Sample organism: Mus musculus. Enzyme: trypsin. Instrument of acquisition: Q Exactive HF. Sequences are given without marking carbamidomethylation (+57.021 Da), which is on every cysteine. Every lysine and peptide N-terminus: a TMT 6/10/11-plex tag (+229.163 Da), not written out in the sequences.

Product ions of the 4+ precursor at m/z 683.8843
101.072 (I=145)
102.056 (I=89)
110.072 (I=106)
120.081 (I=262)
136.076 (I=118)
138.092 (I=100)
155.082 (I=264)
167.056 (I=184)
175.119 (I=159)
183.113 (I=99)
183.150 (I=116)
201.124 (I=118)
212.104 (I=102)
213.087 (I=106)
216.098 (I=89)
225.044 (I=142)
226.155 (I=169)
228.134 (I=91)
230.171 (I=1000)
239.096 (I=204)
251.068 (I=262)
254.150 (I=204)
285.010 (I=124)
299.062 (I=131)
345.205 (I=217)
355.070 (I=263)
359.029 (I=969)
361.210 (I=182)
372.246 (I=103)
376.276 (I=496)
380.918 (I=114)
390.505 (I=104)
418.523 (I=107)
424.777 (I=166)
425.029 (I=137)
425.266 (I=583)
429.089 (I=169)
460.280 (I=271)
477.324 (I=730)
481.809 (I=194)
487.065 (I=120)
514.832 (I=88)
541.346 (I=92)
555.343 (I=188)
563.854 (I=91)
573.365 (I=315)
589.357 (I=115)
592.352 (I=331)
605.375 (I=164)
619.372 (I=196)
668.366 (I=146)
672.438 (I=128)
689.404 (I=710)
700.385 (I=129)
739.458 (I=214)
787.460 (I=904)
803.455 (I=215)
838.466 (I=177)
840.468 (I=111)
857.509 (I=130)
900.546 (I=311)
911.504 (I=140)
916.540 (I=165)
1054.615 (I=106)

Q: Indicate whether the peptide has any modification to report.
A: Yes, list oxidation on M17.

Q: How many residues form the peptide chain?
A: 22 residues in total.

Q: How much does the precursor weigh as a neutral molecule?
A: 2731.508 Da, obtained as 4 × (m/z − 1.00728).

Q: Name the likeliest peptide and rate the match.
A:
1) MVLVDLPGVINTVTSGM[Oxidation]APDTK (prob. 99%)

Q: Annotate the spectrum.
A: 376.276: y1+, 477.324: y2+, 592.352: y3+, 689.404: y4+, 345.205: y4++, 361.210: b1+, 460.280: b2+, 573.365: b3+, 672.438: b4+, 787.460: b5+, 900.546: b6+, 1054.615: b8+, 911.504: precursor+++, 254.150: internal PGV, 230.171: tag ion

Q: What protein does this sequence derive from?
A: Dynamin-like GTPase OPA1, mitochondrial (Opa1, P58281), residues 394 to 415; it is shared, with other genes numbering 1.

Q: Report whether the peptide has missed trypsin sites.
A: Zero missed sites.